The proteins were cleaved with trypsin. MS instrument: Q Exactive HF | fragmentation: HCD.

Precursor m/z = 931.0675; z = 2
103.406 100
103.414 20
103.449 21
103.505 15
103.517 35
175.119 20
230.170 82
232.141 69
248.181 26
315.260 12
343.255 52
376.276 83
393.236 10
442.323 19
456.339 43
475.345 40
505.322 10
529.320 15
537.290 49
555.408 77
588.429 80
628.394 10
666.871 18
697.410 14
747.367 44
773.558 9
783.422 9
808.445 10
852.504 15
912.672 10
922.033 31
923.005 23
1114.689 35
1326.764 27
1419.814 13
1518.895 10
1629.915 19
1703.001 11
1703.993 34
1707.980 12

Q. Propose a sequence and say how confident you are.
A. [TMT6plex]-LVGEIK[TMT6plex]EEEK[TMT6plex] [high, 99%]

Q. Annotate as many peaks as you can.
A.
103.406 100 ?
103.414 20 ?
103.449 21 ?
103.505 15 ?
103.517 35 ?
175.119 20 ?
230.170 82 whole tag
232.141 69 ?
248.181 26 ?
315.260 12 a1+
343.255 52 b1+
376.276 83 y1+
393.236 10 ?
442.323 19 b2+
456.339 43 ?
475.345 40 ?
505.322 10 y2+
529.320 15 ?
537.290 49 ?
555.408 77 ?
588.429 80 ?
628.394 10 b4+
666.871 18 ?
697.410 14 ?
747.367 44 ?
773.558 9 ?
783.422 9 ?
808.445 10 ?
852.504 15 ?
912.672 10 ?
922.033 31 ?
923.005 23 ?
1114.689 35 ?
1326.764 27 ?
1419.814 13 y8+
1518.895 10 y9+
1629.915 19 ?
1703.001 11 ?
1703.993 34 ?
1707.980 12 ?